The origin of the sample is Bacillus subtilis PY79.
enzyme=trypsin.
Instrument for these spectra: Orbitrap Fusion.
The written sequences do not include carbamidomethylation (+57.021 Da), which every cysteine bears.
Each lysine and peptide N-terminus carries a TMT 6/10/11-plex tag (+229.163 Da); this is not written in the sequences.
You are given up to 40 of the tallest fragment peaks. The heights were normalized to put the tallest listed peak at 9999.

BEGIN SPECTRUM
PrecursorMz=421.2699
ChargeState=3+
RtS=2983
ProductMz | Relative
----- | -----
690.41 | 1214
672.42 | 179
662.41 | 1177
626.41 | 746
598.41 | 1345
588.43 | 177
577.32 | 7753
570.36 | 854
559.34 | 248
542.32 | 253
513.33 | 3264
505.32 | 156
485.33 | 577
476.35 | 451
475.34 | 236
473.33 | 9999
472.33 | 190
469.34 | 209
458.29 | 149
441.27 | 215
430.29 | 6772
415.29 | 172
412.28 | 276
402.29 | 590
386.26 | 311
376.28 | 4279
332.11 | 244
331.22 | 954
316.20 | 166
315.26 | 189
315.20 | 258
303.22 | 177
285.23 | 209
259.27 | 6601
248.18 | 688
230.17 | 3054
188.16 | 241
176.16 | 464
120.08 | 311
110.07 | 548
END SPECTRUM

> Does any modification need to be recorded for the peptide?
Yes, namely oxidation on M3.

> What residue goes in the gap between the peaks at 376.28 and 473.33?
The observed gap, 97.05, agrees with the residue mass of proline (P), 97.05.

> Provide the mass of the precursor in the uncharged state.
The value is 1260.788 Da, the product of (m/z − 1.00728) and 3.

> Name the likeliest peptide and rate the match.
TVM[+15.9949]IVPK 99%

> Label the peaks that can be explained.
473.33 -> y2, 577.32 -> b3, 430.29 -> b2, 376.28 -> y1, 513.33 -> b3-CH4SO, 230.17 -> whole tag, 690.41 -> b4, 662.41 -> a4, 331.22 -> b1, 626.41 -> b4-CH4SO, 402.29 -> a2, 412.28 -> b2-H2O, 303.22 -> a1

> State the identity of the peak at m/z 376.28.
The annotation at m/z 376.28 is y1, which stands for the last residue (K), charge 1+.